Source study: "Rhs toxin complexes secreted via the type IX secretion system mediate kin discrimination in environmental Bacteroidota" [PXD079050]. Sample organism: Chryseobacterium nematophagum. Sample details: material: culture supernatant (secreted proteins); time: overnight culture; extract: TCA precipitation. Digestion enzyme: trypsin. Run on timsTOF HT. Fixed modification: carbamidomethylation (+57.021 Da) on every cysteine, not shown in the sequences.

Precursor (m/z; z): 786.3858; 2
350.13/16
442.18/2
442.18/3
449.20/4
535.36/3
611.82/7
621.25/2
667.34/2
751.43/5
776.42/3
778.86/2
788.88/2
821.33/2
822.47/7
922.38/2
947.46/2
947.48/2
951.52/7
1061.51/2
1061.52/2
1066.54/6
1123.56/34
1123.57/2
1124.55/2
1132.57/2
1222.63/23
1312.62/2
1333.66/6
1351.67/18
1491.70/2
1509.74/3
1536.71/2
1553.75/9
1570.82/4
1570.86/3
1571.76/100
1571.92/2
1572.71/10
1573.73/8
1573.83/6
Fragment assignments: 535.36 -> y4; 751.43 -> y6 +TD; 822.47 -> y7 +A; 951.52 -> y8 +E; 1066.54 -> y9 +D; 1123.56 -> y10 +G; 1222.63 -> y11 +V; 611.82 -> y11^2+; 1351.67 -> y12 +E; 350.13 -> b3 +GYE; 449.20 -> b4 +V; 621.25 -> b6 +GD; 821.33 -> b8 +EA; 922.38 -> b9 +T; 1333.66 -> y12-H2O; 1571.76 -> p
Top hit: GYEVGDEATDFKLK
Probability: 99%
Competing matches: none in contention
Elemental formula: C70H106N16O25
Monoisotopic mass: 1570.7515 Da
Matched intensity: 76%
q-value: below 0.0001
Measured neutral mass: 1570.757 Da
Order not fixed by the main ion series: G1-Y2, F11-K14
Further peaks fit a co-eluting peptide: M(+15.99)FFANGNATTDAIGK [z=2] - 442.18 -> b3; 776.42 -> y8; 947.48 -> y10; 1061.52 -> y11